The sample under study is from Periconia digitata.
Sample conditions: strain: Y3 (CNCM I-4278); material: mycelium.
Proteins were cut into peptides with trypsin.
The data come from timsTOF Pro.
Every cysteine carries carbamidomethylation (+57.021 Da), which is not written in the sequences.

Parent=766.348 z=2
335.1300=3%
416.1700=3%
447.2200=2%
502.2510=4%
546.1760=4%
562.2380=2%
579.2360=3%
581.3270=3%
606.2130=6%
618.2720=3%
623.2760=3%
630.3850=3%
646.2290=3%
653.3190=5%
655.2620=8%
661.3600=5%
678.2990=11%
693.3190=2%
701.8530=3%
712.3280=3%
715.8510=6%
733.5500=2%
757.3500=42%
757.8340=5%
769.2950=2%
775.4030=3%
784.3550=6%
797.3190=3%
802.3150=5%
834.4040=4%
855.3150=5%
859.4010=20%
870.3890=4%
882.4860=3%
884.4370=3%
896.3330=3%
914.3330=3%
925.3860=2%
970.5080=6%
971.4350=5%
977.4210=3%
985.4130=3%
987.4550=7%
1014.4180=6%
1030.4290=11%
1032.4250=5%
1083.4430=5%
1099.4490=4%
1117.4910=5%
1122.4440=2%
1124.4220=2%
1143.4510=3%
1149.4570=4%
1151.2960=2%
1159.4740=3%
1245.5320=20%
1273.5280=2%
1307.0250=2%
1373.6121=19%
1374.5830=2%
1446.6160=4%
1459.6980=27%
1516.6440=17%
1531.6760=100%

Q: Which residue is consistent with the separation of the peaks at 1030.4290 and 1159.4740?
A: The gap equals 129.0450 and corresponds to glutamate (E), which has a residue mass of 129.0426.

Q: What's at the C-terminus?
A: That is lysine (K).

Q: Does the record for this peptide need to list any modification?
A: No, none.

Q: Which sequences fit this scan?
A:
* ASQEEQEEVEEPK - 90%

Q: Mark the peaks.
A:
- 416.1700: b4
- 502.2510: y4
- 623.2760: y10^2
- 655.2620: b6-H2O
- 678.2990: y11-H2O^2
- 757.3500: precursor-H2O^2
- 757.8340: precursor-NH3^2
- 802.3150: b7
- 859.4010: y7
- 914.3330: b8-NH3
- 987.4550: y8
- 1030.4290: b9
- 1159.4740: b10
- 1245.5320: y10
- 1373.6121: y11
- 1531.6760: precursor

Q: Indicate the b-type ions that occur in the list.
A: b4, b7, b9 and b10.